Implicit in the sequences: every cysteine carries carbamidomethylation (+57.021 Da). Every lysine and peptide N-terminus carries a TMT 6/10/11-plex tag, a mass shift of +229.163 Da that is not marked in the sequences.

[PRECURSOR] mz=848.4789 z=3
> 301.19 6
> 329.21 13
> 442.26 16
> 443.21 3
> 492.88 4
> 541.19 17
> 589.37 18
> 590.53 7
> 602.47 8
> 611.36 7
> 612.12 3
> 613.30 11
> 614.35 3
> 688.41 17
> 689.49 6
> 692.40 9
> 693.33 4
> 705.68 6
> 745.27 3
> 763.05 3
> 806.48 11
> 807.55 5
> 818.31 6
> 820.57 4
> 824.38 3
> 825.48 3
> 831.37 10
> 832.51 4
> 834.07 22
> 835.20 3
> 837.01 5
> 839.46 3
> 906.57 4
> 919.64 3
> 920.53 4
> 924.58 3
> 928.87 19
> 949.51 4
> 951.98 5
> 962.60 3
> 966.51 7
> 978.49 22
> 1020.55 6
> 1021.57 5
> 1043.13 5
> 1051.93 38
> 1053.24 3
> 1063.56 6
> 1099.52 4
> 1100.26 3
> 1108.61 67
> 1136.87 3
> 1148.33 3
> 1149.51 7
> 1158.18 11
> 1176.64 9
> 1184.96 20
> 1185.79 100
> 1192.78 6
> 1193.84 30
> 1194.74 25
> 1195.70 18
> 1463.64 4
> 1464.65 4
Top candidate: VLFVCTANSLETIPRPLLDR [0.99]
Modified residues: only the fixed ones
Explained intensity: 34%
Bond coverage: 9 of 19
Measured neutral mass: 2542.415 Da
Annotated peaks:
- y18++, 1051.93
- y17++, 978.49
- b19++, 1184.96
- y16++, 928.87
- b3, 589.37
- b4, 688.41
- b2, 442.26
- b1, 329.21
- y5, 613.30
- b19-NH3++ or b19-H2O++, 1176.64
- b3 13C, 590.53
- b4 13C, 689.49
- a1, 301.19
- b7, 1020.55
- y9-NH3, 1063.56
- b11 13C, 1464.65
- b11, 1463.64
- b6, 949.51
- y8-NH3, 962.60
- y5 13C, 614.35
- b2 13C, 443.21

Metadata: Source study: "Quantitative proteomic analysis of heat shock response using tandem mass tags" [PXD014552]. organism=Saccharomyces cerevisiae. Conditions of this sample: run type: fraction series; method: TMT 2-plex, multinotch SPS-MS3, Orbitrap Fusion; fraction: super-fraction 6. The fragment scans are low resolution (about ±0.5 m/z).